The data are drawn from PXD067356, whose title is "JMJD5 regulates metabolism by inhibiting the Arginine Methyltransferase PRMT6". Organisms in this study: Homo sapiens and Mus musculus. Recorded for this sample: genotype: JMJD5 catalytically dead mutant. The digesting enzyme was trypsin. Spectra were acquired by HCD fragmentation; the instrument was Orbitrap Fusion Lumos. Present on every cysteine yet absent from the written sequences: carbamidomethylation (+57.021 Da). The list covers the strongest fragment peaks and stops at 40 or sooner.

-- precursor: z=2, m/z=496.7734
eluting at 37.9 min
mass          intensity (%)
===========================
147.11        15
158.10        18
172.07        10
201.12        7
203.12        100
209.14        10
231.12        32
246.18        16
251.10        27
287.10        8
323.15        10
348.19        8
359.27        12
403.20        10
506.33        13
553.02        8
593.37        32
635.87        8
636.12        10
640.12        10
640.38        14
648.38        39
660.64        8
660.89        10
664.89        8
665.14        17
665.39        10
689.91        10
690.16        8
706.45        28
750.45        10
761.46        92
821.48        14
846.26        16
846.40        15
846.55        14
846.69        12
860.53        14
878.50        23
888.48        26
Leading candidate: NGDLSFLVK
Posterior probability: 99%
Also possible: n/a
Mods: none
Formula: C45H73N11O14
Explained intensity: 24%
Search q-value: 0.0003
From protein: Protein fantom (RPGRIP1L, Q68CZ1)
Taxon: Homo sapiens
Measured neutral mass: 991.532 Da
Stretches of unproven order: none
Assigned peaks: 147.11 [y_1]; 246.18 [y_2]; 359.27 [y_3]; 506.33 [y_4]; 593.37 [y_5]; 706.45 [y_6]; 821.48 [y_7]; 878.50 [y_8]; 172.07 [b_2]; 287.10 [b_3]; 348.19 [int(LSF)]